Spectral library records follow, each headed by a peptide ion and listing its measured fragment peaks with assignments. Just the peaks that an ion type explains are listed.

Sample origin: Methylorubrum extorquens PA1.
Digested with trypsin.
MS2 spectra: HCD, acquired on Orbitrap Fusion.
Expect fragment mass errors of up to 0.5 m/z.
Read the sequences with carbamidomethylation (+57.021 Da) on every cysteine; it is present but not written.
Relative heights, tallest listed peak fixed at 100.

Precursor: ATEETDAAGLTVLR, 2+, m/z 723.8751
145.25 14 a2
155.14 27 b2-H2O
175.14 10 y1
284.11 25 b3-H2O
288.22 16 y2
302.18 15 b3
387.34 20 y3
488.32 30 y4
489.36 13 y4 13C
601.40 10 y5
629.34 16 b6-H2O
658.49 100 y6
729.57 63 y7
800.64 37 y8
801.62 14 y8 13C
1016.64 39 y10
1017.64 24 y10 13C
1145.70 16 y11
Certainty: confident

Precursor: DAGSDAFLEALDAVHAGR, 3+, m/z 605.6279
120.17 13 imm(F)
159.03 100 a2
187.15 45 b2
232.13 9 y2
244.07 16 b3
303.15 12 y3
313.19 8 b4-H2O
331.06 14 b4
440.21 35 y4
455.68 14 y9^2+
510.99 18 y10-H2O^2+
520.11 16 y10^2+
539.39 13 y5
576.48 32 y11^2+
594.30 8 b12-H2O^2+
610.50 22 y6
649.99 22 y12^2+
685.38 7 y13^2+
725.45 40 y7
726.48 21 y7 13C
743.09 7 y14^2+
815.28 30 y16^2+
838.52 19 y8
839.59 10 y8 13C
909.47 34 y9
910.53 15 y9 13C
1038.64 32 y10
1039.62 19 y10 13C
1151.60 9 y11
Certainty: confident

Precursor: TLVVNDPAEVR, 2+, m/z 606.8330
175.13 12 y1
187.12 89 a2
215.04 87 b2
274.20 14 y2
296.25 5 b3-H2O
314.25 41 b3
499.74 10 y9^2+
556.30 7 y10^2+
571.30 100 y5
572.32 15 y5 13C
686.41 25 y6
800.44 50 y7
801.38 16 y7 13C
899.52 52 y8
900.54 11 y8 13C
998.51 31 y9
999.53 15 y9 13C
Certainty: confident

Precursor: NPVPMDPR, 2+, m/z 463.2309
175.07 8 y1
195.16 4 b2-NH3
212.14 14 b2
254.10 2 y2-H2O
255.04 3 y2-NH3
272.12 100 y2
293.17 2 b3-H2O
294.12 21 b3-NH3
311.11 22 b3
615.32 21 y5
616.34 5 y5 13C
Certainty: confident